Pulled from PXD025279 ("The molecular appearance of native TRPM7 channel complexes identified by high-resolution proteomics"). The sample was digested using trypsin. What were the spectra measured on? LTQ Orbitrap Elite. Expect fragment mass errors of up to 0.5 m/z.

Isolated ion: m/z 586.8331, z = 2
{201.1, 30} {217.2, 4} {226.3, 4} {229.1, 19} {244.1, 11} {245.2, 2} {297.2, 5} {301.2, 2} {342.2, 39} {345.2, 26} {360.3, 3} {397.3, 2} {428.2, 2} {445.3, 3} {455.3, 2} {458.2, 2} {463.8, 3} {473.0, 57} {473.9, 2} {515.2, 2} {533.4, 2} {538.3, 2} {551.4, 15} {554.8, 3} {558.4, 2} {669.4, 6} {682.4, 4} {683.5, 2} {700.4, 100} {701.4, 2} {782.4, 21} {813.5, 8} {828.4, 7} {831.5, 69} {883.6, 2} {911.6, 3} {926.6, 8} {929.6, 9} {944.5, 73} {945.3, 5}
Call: DILMIT(+27.99)LTPK [probable]
Mods: formylation on T6
Monoisotopic mass: 1171.6522 Da
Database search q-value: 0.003
Source protein: Ig gamma-2C chain C region (P20762)
Residues: 131-140
Order not fixed by the main ion series: D1-I2, I5-T6, P9-K10
Labelled peaks: y6 = 700.4 | y8 = 944.5 | y7 = 831.5 | y8^2 = 473.0 | b3 = 342.2 | a2 = 201.1 | y3 = 345.2 | b2 = 229.1 | y2 = 244.1 | b8 = 929.6 | y7-18 = 813.5 | y8-18 = 926.6 | b7 = 828.4 | y6-18 = 682.4 | y2-18 = 226.3 | b8-18 = 911.6 | a4 = 445.3 | y8-18^2 = 463.8 | y4 = 458.2 | b4-18 = 455.3 | y6-18+i = 683.5 | y6+i = 701.4